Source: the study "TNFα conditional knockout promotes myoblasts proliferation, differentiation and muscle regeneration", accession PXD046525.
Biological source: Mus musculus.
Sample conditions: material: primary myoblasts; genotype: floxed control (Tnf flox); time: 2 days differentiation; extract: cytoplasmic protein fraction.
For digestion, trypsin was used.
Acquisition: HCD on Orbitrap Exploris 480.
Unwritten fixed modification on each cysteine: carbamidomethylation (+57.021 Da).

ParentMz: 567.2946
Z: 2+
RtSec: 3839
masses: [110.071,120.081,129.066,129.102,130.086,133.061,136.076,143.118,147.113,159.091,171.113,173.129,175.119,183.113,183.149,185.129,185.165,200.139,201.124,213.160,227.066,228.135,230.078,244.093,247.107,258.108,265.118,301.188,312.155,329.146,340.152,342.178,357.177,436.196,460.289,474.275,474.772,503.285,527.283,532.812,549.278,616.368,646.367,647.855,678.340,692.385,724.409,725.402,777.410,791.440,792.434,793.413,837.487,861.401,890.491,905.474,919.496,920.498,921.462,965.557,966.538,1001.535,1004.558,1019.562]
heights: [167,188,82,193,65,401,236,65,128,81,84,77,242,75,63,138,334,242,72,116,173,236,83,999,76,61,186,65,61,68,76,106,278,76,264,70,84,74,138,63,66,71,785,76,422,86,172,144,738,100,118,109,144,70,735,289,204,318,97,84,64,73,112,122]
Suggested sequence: DQLMWSVVR, probability 99%
Mods: none
Calculated mass: 1132.5699 Da
Explained intensity: 38%
Cleavages seen: 5 of 8
Species: Mus musculus
Order not shown by the fragments: D1-Q2, S6-V8
Assigned peaks: 159.091 [W immonium] | 175.119 [y1] | 227.066 [b2-NH3] | 244.093 [b2] | 340.152 [b3-NH3] | 357.177 [b3] | 460.289 [y4] | 646.367 [y5] | 777.410 [y6] | 890.491 [y7]